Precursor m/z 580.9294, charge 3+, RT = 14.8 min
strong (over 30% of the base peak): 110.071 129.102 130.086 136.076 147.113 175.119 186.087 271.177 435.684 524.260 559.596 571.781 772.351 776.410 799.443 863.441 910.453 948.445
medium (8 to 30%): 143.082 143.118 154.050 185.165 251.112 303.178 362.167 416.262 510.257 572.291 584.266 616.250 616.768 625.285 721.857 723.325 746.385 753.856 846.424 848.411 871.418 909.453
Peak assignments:
m/z 147.113: y1 +K
m/z 510.257: y4 +AYE
m/z 625.285: y5 +D
m/z 772.351: y6 +F
m/z 871.418: y7 +V
m/z 753.856: y12 2+
m/z 723.325: b6
m/z 362.167: b6 2+
m/z 435.684: b7 2+ +M(ox)
m/z 129.102: y1-H2O
m/z 130.086: y1-NH3
m/z 721.857: y12-CH4SO 2+
m/z 559.596: p-CH4SO 3+
m/z 110.071: immonium H
m/z 136.076: immonium Y
Candidate: SM(ox)THLHM(ox)VFDAYEK (high)
Elemental formula: C76H113N19O24S2
Precursor neutral mass: 1739.766 Da
Likely also present: GAGLSNM(ox)VIQR/2 at m/z 581.31, with y1 175.119, b3 186.087, y2 303.178, y3 416.262, y6 776.410, y7 863.441

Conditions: Species sampled: Scophthalmus maximus. The sample: material: liver lipid droplets; time: 48 hours post-injection; treatment: PBS injection (control). The protein sample was treated with trypsin for digestion. Mass spectrometer: Q Exactive HF. Fragmentation method: HCD.